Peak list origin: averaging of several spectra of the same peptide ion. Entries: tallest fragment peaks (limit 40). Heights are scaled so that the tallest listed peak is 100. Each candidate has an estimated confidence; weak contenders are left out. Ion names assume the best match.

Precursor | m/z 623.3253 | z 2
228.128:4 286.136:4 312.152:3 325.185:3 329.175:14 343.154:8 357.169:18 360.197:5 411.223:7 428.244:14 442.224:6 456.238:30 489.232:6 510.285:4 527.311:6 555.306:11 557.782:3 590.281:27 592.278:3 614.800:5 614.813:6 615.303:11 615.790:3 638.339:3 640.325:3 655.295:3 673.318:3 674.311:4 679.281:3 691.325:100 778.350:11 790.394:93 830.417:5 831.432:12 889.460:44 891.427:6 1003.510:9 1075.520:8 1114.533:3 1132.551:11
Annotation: 228.128 = b3+, 286.136 = internal-GEV, 329.175 = a4+, 343.154 = internal-GGEV, 357.169 = b4+, 360.197 = y3+, 428.244 = a5+, 456.238 = b5+, 489.232 = y4+, 527.311 = a6+, 555.306 = b6+, 590.281 = y5+, 614.800 = prec-NH3++, 638.339 = b7-H2O+, 673.318 = y6-H2O+, 691.325 = y6+, 790.394 = y7+, 889.460 = y8+, 1075.520 = y10+, 1114.533 = y11-H2O+, 1132.551 = y11+
ID: LGGEVVTTENAR (almost certain, 99%)
Calculated monoisotopic mass: 1244.6361 Da
Share of listed intensity explained: 79%
Backbone bonds with an ion: 9 of 11
Order not fixed by the main ion series: N10-R12

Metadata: Organism: Zea mays. Fragmented using CID.